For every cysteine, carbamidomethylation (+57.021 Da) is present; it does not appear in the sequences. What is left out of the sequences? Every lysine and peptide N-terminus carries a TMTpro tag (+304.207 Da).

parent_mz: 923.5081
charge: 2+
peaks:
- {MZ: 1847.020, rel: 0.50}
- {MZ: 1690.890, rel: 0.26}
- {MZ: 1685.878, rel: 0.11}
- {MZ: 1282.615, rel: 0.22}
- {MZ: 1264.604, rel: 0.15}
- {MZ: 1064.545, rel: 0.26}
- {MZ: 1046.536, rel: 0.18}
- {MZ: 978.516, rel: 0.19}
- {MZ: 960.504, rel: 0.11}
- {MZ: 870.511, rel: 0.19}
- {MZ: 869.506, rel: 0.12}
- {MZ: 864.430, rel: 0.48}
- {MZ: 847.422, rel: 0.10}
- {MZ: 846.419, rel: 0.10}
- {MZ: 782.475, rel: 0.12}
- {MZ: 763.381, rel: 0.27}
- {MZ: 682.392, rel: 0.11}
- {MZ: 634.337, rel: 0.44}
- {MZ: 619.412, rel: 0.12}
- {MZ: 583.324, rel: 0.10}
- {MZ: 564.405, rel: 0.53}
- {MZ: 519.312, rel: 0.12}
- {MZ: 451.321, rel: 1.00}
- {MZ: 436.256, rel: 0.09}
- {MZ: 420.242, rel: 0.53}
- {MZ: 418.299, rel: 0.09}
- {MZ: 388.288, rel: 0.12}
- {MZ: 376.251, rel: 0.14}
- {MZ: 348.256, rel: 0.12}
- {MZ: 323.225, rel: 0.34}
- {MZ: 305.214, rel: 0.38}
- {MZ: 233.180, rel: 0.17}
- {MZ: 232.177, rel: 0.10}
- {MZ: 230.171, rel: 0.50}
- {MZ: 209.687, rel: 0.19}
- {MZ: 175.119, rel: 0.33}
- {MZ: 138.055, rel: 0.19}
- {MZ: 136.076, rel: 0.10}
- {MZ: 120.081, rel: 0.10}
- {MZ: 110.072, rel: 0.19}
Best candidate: DVDETISW(+31.99)IK
Probability: 90%
Next best: none in contention
PTMs: dioxidation on W8
Precursor error: -0.0 ppm
Explained intensity: 53%
Bonds covered: 9 of 9
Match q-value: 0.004
Protein match: Spectrin alpha chain, non-erythrocytic 1 (SPTAN1, Q13813)
Protein positions: 263-272
Protein's organism: Homo sapiens
Measured neutral mass: 1845.002 Da
Residues the ladder does not order: none
Matched peaks: y1 at 451.32; y2 at 564.41; y3 at 782.48; y4 at 869.51; b1 at 420.24; b2 at 519.31; b3 at 634.34; b4 at 763.38; b5 at 864.43; b7 at 1064.55; b8 at 1282.62; b5-H2O at 846.42; b7-H2O at 1046.54; b8-H2O at 1264.60; cleaved tag at 305.21; b5-H2O isotope at 847.42

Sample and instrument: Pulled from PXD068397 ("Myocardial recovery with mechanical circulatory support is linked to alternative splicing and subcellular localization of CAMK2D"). The analysed material came from Homo sapiens. The protease here was trypsin. The instrument in this experiment was Q Exactive HF-X. Where isotope peaks gave a fragment's charge, it was converted to its singly charged m/z.